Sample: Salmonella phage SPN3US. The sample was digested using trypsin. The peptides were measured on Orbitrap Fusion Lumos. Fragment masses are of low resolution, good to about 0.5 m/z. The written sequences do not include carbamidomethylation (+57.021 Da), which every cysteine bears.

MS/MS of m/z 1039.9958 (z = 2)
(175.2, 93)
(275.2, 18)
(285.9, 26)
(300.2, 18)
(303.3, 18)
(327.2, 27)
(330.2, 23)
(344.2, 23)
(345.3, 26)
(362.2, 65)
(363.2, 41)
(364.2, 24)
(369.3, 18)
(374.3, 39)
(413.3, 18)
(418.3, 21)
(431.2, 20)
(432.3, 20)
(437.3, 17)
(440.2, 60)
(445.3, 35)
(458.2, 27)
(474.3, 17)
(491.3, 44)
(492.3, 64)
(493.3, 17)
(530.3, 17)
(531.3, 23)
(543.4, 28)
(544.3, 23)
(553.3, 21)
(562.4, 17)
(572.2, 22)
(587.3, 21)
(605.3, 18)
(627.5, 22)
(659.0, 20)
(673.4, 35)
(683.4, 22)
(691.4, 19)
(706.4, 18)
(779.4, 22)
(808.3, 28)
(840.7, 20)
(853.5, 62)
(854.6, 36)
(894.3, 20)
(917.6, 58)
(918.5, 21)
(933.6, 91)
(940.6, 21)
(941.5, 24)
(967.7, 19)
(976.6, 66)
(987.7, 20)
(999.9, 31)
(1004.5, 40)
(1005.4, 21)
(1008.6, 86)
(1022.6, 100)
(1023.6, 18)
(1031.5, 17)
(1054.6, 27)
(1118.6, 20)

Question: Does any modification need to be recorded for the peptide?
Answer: Yes. Present: oxidation on M9 and oxidation on M14.

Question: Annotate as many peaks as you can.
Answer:
y1 175.2
y2 303.3
y3 374.3
y4 445.3
y6 691.4
y8 917.6
y9 1004.5
y10 1118.6
b5 458.2
y6-18 673.4
b5-18 440.2
b6-18 553.3
a6 543.4
y8 13C 918.5
y9 13C 1005.4

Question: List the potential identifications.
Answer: {"ATIDGLENM[+15.9949]NSPEM[+15.9949]VAAKR": "99%"}

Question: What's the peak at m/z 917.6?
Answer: Ion y8 is the peak at m/z 917.6: the last 8 residues (PEMVAAKR), charge 1+.

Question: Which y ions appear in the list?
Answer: y1, y2, y3, y4, y6, y8, y9 and y10.